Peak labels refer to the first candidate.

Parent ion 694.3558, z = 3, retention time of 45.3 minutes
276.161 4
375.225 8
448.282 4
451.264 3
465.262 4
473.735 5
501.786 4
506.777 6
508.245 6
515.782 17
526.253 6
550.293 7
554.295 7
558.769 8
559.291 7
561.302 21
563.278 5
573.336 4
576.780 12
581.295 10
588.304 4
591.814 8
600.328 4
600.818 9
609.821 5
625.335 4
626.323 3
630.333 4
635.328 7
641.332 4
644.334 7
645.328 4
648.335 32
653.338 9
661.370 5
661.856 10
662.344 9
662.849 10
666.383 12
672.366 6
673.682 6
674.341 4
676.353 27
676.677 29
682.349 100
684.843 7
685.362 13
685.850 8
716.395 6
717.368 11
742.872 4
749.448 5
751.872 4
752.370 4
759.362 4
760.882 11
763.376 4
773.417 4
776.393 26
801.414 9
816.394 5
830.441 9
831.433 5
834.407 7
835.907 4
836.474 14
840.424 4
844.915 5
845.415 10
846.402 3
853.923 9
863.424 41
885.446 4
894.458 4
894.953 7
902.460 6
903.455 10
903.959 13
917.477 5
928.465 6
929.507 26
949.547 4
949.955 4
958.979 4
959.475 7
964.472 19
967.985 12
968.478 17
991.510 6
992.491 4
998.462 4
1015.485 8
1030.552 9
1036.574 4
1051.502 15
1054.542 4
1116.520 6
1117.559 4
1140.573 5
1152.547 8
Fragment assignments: 375.225 [y3], 465.262 [b9 2+], 473.735 [y8-H2O 2+], 506.777 [b10-H2O 2+], 515.782 [b10 2+], 526.253 [y9 2+], 550.293 [b11-H2O 2+], 559.291 [b11 2+], 561.302 [y4], 576.780 [y10 2+], 588.304 [int(PTEFI)], 600.818 [b12-H2O 2+], 609.821 [b12 2+], 644.334 [b13-H2O 2+], 645.328 [int(PTEFIG)], 648.335 [y5], 653.338 [b13 2+], 716.395 [b6], 717.368 [b14 2+], 751.872 [b15-H2O 2+], 752.370 [b15-NH3 2+], 759.362 [y6-NH3], 760.882 [b15 2+], 773.417 [b7], 776.393 [y6], 830.441 [b8], 844.915 [b16-H2O 2+], 845.415 [y7-H2O], 846.402 [y7-NH3], 853.923 [b16 2+], 863.424 [y7], 894.458 [b17-H2O 2+], 894.953 [b17-NH3 2+], 903.455 [b17 2+], 903.959 [b17 2+ iso1], 928.465 [y17 2+], 929.507 [b9], 958.979 [b18-H2O 2+], 959.475 [b18-NH3 2+], 964.472 [y8], 967.985 [b18 2+], 968.478 [y18-NH3 2+], 1030.552 [b10], 1051.502 [y9], 1152.547 [y10]
Peptide candidates:
1. KPTEFIGGVTSTSQSWVQ[Deamidated]K: very high
Chemical formula: C93H145N23O31
Error: -1.0 ppm
Intensity explained: 50%
Bonds covered: 14 of 18
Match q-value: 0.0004
Protein match: Band 4.1-like protein 3 (EPB41L3, Q9Y2J2)
Protein positions: 807-825
Observed mass: 2080.046 Da
Order not fixed by the main ion series: K1-P2, T3-I6

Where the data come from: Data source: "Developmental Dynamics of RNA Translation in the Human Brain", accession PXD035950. Species: Homo sapiens. The sample: material: cerebral cortex; time: adult. The protease here was trypsin. Instrument used: LTQ Orbitrap Velos. Fragmentation used: CID.